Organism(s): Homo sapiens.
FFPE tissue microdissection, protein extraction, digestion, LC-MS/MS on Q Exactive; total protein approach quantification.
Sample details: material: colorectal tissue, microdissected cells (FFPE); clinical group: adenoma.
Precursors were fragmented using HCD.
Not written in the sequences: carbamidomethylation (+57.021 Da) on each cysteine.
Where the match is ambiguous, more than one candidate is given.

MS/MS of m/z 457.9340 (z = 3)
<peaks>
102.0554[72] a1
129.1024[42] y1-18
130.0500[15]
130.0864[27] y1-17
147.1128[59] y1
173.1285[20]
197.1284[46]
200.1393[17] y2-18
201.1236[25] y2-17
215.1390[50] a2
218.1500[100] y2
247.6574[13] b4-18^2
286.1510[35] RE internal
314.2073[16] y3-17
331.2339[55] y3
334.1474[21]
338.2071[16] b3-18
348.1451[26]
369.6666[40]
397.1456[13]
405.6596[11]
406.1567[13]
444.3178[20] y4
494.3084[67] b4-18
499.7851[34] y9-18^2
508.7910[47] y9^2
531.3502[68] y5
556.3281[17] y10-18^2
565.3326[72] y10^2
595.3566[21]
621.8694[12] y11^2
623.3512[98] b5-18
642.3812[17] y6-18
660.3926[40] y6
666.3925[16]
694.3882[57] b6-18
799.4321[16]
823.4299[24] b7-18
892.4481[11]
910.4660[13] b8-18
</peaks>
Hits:
- ELLREAESLIAK [near certain, 99%]
PTMs: none
Molecular formula: C60H106N16O20
Theoretical neutral mass: 1370.7769 Da
Precursor error: +2.4 ppm
Cleavages seen: 9 of 11
Protein match: T-complex protein 1 subunit beta (CCT2, P78371)
Position in protein: 108-119
Observed mass: 1370.780 Da
Residues the ladder does not order: R4-A6